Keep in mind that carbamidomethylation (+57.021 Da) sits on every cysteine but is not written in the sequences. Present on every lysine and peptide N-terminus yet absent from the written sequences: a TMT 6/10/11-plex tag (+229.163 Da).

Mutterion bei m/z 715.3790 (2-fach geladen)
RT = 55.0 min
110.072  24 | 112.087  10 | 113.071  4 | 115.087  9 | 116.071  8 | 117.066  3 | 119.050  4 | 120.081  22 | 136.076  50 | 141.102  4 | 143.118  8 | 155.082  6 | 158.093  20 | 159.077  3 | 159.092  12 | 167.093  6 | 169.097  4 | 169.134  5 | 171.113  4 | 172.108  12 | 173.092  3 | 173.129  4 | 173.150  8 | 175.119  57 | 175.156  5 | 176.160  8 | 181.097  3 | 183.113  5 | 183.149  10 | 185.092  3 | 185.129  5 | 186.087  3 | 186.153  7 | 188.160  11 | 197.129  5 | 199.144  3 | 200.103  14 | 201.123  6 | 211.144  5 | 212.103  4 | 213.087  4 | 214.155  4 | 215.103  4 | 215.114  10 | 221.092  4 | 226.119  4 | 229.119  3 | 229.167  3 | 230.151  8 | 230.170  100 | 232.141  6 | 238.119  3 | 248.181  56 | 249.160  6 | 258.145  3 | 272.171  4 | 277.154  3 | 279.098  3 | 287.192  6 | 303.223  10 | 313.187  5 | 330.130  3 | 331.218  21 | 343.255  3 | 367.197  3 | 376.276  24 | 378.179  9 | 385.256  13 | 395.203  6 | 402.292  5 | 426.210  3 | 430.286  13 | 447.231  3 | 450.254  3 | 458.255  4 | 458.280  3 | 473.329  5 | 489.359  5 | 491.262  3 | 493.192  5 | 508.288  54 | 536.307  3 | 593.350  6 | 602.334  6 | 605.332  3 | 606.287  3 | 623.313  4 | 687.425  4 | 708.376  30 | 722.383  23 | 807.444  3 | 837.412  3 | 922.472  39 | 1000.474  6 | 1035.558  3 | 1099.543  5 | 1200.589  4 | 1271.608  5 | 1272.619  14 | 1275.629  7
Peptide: TVYDVDIYGR
Estimated confidence: 0.99
Mods: only the fixed ones
Share of listed intensity explained: 51%
Cleavages seen: 9 of 9
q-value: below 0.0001
From protein: Biotin carboxylase (Synpcc7942_1451, Q31N88)
Residues: 74-83
Organism: Synechococcus elongatus
Residues the ladder does not order: none
Fragment annotation:
112.087  Imm-R-NH3
136.076  Imm-Y
158.093  y1-NH3
175.119  y1
215.114  y2-NH3
230.170  cleaved tag
232.141  y2
303.223  a1
330.130  internal DVD
331.218  b1
378.179  y3-NH3
395.203  y3
402.292  a2
430.286  b2
491.262  y4-NH3
493.192  internal YDVD
508.288  y4
593.350  b3
606.287  y5-NH3
623.313  y5
708.376  b4
722.383  y6
807.444  b5
837.412  y7
922.472  b6
1000.474  y8
1035.558  b7
1099.543  y9

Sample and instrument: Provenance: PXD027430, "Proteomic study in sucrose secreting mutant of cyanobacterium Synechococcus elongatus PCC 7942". Species of origin: Synechococcus elongatus PCC 7942 = FACHB-805. Experimental condition: strain: PCC 7942. Protein cleavage by trypsin. Mass spectrometer used: Q Exactive HF.